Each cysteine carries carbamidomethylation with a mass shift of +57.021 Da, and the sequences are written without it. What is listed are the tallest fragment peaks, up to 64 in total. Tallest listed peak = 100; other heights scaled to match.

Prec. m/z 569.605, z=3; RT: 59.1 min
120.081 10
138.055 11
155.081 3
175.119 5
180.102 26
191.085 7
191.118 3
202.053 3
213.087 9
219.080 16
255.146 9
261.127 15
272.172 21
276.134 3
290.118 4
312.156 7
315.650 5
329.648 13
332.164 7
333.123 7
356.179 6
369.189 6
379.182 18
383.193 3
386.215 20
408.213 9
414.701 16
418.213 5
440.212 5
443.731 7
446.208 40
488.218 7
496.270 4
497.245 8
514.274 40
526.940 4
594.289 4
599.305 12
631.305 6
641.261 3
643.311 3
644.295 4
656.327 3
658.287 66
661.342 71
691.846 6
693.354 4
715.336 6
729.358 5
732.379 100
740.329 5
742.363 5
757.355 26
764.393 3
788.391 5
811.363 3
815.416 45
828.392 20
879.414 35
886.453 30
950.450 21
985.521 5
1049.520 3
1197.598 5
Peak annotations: 175.119 y1 +R, 272.172 y2 +P, 386.215 y3 +N, 514.274 y4 +Q, 661.342 y5 +F, 732.379 y6 +A, 879.414 y7 +M[Oxidation], 440.212 y7++, 950.450 y8 +A, 1049.520 y9 +V, 631.305 y11++ +PD, 261.127 b2 +IM[Oxidation], 332.164 b3 +A, 446.208 b4 +N, 658.287 b6 +PD, 757.355 b7 +V, 828.392 b8 +A, 255.146 y2-NH3, 369.189 y3-NH3, 497.245 y4-NH3, 815.416 y7-CH4SO, 408.213 y7-CH4SO++, 886.453 y8-CH4SO, 985.521 y9-CH4SO, 1197.598 y11-CH4SO, 599.305 y11-CH4SO++, 715.336 y13-NH3++, 594.289 b6-CH4SO, 641.261 b6-NH3, 693.354 b7-CH4SO, 740.329 b7-NH3, 764.393 b8-CH4SO, 811.363 b8-NH3, 418.213 a4, 729.358 a7, 191.085 int M[Oxidation]A-CO, 213.087 int PD, 219.080 int M[Oxidation]A, 276.134 int FQ, 290.118 int AM[Oxidation]A, 312.156 int PDV, 333.123 int M[Oxidation]AN, 383.193 int PDVA, 120.081 imm F
Sequence: IM[Oxidation]ANPDVAM[Oxidation]AFQNPR
Assignment confidence: 0.99
PTMs: oxidation on M2 and oxidation on M9; Elemental formula: C72H115N21O23S2; Theoretical neutral mass: 1705.7916 Da; Explained intensity: 83%; Backbone bonds with an ion: 12 of 14; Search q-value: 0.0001; Precursor neutral mass: 1705.793 Da; Order not shown by the fragments: I1-M2, P5-D6

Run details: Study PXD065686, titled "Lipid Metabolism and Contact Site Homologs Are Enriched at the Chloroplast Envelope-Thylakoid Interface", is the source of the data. The sample under study is from Lathyrus oleraceus. Sample conditions: material: chloroplast membrane fraction; extract: sucrose gradient membrane fraction, in-gel tryptic digest. Digest: trypsin. Data were collected on Orbitrap Eclipse.